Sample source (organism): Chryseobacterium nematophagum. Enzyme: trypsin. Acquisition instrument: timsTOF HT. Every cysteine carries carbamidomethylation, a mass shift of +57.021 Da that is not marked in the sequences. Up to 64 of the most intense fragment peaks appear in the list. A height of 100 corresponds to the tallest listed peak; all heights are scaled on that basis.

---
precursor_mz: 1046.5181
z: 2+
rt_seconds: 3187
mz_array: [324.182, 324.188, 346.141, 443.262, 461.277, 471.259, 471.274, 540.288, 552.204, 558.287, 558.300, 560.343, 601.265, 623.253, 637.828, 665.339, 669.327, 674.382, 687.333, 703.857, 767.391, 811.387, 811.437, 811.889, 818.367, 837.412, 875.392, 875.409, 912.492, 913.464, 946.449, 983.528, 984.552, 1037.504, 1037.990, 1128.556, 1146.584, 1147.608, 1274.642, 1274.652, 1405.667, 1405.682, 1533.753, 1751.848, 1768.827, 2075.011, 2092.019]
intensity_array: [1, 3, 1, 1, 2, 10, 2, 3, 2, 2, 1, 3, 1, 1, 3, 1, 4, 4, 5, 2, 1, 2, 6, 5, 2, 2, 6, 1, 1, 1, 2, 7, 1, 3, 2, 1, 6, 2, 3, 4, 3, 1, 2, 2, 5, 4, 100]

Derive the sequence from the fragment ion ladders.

The precursor m/z of 1046.5181 at charge 2+ translates to a neutral mass of 2091.022 Da.

y fragments, read from the C-terminus, starting with one water and one proton (19.018):
y? 461.277: +442.259 = residues not identified by this step
y? 560.343: +99.066 = V
y? 674.382: +114.039 = N
y? 811.437: +137.055 = H
y? 912.492: +101.055 = T
y? 983.528: +71.036 = A
y? 1146.584: +163.056 = Y
y? 1274.652: +128.068 = a mass that would fit Q, or A + G
y? 1405.682: +131.030 = M
y? 1768.827: +363.145 = residues not identified by this step
Mass difference, last y ion to MH+: 323.20 = residues not identified by this step

b ions read from the N-terminal end; the starting point is a proton (1.007):
b? 324.188: +323.181 = residues not identified by this step
b? 471.259: +147.071 = F
b? 558.287: +87.028 = S
b? 687.333: +129.046 = E
b? 818.367: +131.034 = M
b? 875.392: +57.025 = G

Between the cleavages of b 875.392 and y 1146.584, by the precursor mass: 71.06 = A

That gives {323.181}FSEMGAYATHNV{442.259}; these steps do not settle the rest.

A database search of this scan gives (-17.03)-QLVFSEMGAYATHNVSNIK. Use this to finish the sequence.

323.181 Da is (-17.03)-QLV, whose residues add up to 323.185.
442.259 Da is SNIK, whose residues add up to 442.254.
Whole peptide: calculated 2091.010 Da, measured 2091.022.

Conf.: 99%
Fragment matches: 461.277 is y4, 560.343 is y5, 674.382 is y6, 811.437 is y7, 912.492 is y8, 983.528 is y9, 1146.584 is y10, 1274.652 is y12, 637.828 is y12(2+), 1405.682 is y13, 811.387 is y15(2+), 1768.827 is y16, 324.188 is b3, 471.259 is b4, 558.287 is b5, 687.333 is b6, 818.367 is b7, 875.392 is b8, 946.449 is b9, 443.262 is y4-H2O, 540.288 is b5-H2O, 669.327 is b6-H2O, 1037.504 is prec-H2O(2+), 1037.990 is prec-NH3(2+), 2092.019 is prec